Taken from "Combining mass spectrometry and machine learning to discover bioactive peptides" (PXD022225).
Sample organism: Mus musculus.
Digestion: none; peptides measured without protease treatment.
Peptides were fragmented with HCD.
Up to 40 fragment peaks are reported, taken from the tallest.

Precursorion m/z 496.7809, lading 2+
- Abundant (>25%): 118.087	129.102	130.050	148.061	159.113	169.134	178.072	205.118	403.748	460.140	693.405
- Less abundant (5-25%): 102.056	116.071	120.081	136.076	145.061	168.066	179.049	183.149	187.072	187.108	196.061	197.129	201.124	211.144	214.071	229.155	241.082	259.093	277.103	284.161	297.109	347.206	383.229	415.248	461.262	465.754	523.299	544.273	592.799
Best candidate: ADLGLKRGY
Assignment confidence: firm
Competing matches: -
Mods: none
Precursor error: +2.2 ppm
Explained intensity: 15%
Bond coverage: 4 of 8
Protein: Adenosine 5'-monophosphoramidase HINT1 (Hint1, P70349)
Position in protein: 86-94
Organism: Mus musculus
Residues whose order the peaks leave open: G4-L5, K6-Y9
Annotation: imm. Y at 136.08, b2 at 187.07, y6 2+ at 347.21, y7 2+ at 403.75, y8 2+ at 461.26, y4 at 523.30, y6 at 693.41